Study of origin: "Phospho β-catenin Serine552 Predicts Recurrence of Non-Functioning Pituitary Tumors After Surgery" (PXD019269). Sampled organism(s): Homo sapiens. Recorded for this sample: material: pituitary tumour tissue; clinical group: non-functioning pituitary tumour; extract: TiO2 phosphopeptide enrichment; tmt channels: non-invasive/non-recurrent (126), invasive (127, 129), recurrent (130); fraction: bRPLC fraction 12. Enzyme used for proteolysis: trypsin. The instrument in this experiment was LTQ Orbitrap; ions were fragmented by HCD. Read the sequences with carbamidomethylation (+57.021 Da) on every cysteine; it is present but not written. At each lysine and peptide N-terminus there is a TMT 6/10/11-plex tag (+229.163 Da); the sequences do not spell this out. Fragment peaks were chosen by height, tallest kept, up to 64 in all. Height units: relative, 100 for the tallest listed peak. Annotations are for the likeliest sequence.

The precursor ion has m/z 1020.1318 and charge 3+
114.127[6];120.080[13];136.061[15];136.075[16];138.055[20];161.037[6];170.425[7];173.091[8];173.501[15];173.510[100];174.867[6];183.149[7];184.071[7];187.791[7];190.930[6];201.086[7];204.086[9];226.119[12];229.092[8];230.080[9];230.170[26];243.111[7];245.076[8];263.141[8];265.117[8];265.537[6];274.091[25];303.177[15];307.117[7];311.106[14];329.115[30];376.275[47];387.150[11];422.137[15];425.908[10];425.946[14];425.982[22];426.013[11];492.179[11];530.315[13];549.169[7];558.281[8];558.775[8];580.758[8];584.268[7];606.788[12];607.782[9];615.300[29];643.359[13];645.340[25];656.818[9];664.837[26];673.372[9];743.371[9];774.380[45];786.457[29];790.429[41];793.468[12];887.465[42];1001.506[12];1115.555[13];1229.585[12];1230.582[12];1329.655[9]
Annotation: y(2) (329.12); y(3) (492.18); b(3) (530.32); b(4) (645.34); b(5) (774.38); b(6) (887.47); b(7) (1001.51); b(8) (1115.56); b(9) (1229.59); y(2)-CH4SO (265.12); y(2)-H2O (311.11); immonium F (120.08); immonium Y (136.08); cleaved tag (230.17); b(9) 13C (1230.58)
Putative peptide: NSVDELNNNVEAVSQTSSSSFQYM(+15.99)Y (confidence 90%)
Modifications: oxidation on M24
Precursor error: +0.8 ppm
Share of listed intensity explained: 29%
Backbone bonds with an ion: 9 of 24
From protein: Fibrinogen beta chain (FGB, P02675)
Residues: 125-149
Order not shown by the fragments: N1-V3, V10-Q22, M24-Y25